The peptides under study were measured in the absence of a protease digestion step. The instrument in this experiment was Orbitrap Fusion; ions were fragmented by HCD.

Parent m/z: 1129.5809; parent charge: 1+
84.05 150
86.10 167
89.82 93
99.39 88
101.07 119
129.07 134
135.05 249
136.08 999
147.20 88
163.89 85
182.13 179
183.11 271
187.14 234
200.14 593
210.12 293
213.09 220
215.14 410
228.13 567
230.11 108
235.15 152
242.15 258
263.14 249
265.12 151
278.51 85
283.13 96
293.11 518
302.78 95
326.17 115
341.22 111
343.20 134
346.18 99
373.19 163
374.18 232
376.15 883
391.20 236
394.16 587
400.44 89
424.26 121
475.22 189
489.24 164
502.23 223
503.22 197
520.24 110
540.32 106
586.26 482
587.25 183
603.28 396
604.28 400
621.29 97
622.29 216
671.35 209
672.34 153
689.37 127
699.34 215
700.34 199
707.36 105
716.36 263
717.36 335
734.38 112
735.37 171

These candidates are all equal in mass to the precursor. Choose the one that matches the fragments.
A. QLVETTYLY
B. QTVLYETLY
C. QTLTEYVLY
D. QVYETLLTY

QVYETLLTY, labeled D.

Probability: 0.99
Annotation:
84.05,Imm-E-H2O
86.10,Imm-L/I
101.07,a1+
136.08,Imm-Y
200.14,a2+
228.13,b2+
265.12,y2-H2O+
283.13,y2+
376.15,YET-H2O internal
391.20,b3+
394.16,YET internal
502.23,b4-H2O+
503.22,b4-NH3+
520.24,b4+
603.28,b5-H2O+
621.29,b5+
716.36,b6-H2O+
734.38,b6+